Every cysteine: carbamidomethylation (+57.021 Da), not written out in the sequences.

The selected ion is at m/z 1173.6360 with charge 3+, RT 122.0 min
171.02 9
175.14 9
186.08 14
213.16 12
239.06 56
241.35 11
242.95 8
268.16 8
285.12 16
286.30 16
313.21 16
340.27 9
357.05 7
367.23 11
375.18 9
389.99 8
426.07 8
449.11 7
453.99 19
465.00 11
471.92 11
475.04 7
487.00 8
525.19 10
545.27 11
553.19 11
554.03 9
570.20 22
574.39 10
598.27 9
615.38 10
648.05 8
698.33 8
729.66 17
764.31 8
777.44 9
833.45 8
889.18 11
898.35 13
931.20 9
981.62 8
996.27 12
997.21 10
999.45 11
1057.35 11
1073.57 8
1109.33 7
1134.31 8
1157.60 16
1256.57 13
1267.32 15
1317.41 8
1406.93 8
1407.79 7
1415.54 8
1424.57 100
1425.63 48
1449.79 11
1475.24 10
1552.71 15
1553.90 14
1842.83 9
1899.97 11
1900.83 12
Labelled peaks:
175.14  y1+
268.16  b3-H2O+
285.12  y2-H2O+
357.05  b4+
453.99  b5-NH3+
553.19  b6-NH3+
570.20  b6+
598.27  y5-NH3+
615.38  y5+
698.33  a8+
898.35  y8+
981.62  y9-H2O+
999.45  y9+
1073.57  a11+
1157.60  y11+
1256.57  y12+
1267.32  y23++
1424.57  y14+
1475.24  y27++
1552.71  y15+
1553.90  y15+ isotope
1842.83  y17+
1899.97  y18+
1900.83  y18+ isotope
Putative peptide: ADVANVVGFIDDQQFGE[Methyl]FKPAVGTTALVNVVKR - very low
Measured neutral mass: 3517.886 Da

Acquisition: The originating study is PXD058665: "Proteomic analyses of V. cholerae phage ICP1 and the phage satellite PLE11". The study's record names Vibrio cholerae O1 biovar El Tor str. N16961 and Vibrio phage ICP1_2006_E. Sample conditions: strain: ICP1_2006_Dha_E deltaCRISPR deltacas2-3; material: purified ICP1 virions; genotype: PLE-negative host; treatment: infection with ICP1_2006_Dha_E deltaCRISPR deltacas2-3 at MOI 2.5. Enzyme used for proteolysis: trypsin. Mass spectrometer Orbitrap Fusion Lumos, fragmentation HCD. Expect fragment mass errors of up to 0.5 m/z.